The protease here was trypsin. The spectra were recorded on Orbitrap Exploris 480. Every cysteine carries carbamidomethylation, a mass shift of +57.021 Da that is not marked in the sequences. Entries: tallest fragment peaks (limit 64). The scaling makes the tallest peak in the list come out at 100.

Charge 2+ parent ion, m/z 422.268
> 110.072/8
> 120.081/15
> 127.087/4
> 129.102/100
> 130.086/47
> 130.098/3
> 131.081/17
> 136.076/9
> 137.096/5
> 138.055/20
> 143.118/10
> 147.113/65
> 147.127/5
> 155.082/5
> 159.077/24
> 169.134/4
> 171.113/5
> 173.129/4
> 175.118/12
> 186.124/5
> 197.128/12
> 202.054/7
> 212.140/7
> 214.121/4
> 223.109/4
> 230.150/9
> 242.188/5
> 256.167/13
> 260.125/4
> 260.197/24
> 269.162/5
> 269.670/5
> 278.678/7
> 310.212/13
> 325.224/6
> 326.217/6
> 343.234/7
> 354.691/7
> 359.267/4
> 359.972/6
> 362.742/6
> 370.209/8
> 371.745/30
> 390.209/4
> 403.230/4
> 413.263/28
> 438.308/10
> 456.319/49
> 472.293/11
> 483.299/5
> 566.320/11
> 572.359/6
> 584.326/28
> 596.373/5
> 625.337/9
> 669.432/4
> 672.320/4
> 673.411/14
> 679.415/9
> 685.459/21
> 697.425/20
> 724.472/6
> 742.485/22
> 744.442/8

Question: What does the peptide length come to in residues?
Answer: The peptide has 8 residues.

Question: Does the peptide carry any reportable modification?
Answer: No, nothing to report.

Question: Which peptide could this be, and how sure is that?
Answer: TGTKPVLK
Posterior probability: 99%

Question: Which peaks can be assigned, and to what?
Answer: 129.102 y(1)-H2O, 147.113 y(1), 456.319 y(4), 130.086 y(1)-NH3, 371.745 y(7)^2+, 413.263 parent-H2O^2+, 260.197 y(2), 159.077 b(2), 742.485 y(7), 685.459 y(6), 697.425 b(7), 131.081 a(2), 310.212 int. PVL, 197.128 int. PV, 438.308 y(4)-H2O, 679.415 b(7)-H2O, 230.150 int. TK, 370.209 b(4)-H2O, 343.234 y(6)^2+, 212.140 int. TK-H2O, 325.224 int. KPV, 724.472 y(7)-H2O, 362.742 y(7)-H2O^2+, 242.188 y(2)-H2O, 669.432 a(7), 169.134 int. PV-CO, 260.125 b(3), 359.267 y(3)

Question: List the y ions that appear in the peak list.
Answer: y1, y2, y3, y4, y6 and y7.

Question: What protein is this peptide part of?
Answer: Cytochrome b-c1 complex subunit 1, mitochondrial (COR1, P07256), residues 232 to 239.

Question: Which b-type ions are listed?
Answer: b2, b3 and b7.